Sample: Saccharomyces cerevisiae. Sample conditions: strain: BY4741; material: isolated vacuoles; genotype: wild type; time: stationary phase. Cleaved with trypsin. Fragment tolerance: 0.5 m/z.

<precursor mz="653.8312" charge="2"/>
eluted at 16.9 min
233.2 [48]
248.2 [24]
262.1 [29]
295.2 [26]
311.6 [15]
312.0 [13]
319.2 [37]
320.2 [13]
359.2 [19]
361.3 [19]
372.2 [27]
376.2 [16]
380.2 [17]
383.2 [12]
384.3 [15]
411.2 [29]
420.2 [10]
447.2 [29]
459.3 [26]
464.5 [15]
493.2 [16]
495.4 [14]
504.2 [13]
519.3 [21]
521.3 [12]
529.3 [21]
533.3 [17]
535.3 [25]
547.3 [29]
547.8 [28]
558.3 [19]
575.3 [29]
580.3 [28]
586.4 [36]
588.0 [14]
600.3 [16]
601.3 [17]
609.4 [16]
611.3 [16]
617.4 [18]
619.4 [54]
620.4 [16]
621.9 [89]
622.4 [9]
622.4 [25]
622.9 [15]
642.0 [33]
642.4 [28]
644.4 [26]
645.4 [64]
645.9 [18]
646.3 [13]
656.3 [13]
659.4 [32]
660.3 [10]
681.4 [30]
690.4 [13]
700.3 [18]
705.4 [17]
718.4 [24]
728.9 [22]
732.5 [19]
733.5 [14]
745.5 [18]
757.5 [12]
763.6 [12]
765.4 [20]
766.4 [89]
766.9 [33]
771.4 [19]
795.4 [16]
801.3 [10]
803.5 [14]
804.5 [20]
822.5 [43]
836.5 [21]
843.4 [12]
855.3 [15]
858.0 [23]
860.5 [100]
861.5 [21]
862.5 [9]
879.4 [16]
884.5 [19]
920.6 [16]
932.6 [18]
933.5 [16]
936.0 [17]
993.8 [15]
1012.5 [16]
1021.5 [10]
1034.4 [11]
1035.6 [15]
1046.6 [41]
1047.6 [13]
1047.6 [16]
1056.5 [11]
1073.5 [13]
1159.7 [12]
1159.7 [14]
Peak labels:
248.2  y2
361.3  y3
619.4  y5
732.5  y6
803.5  y7
860.5  y8
1046.6  y10
1159.7  y11
376.2  b3
447.2  b4
504.2  b5
575.3  b6
601.3  y5-H2O
233.2  a2
620.4  y5 13C
861.5  y8 13C
1047.6  y10 13C
Candidates, best first:
1. M(ox)IDAGALEEITK | 99%
Molecular formula: C55H95N13O21S | Monoisotopic mass: 1305.6486 Da | Precursor mass error: -0.6 ppm | Cleavages seen: 9 of 11 | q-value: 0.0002 | Protein match: Fatty acid synthase subunit alpha (FAS2, P19097) | Position in protein: 322-333 | Protein's organism: Saccharomyces cerevisiae | Precursor neutral mass: 1305.648 Da | Cleavage: one end was not made by the enzyme | Residues the ladder does not order: T11-K12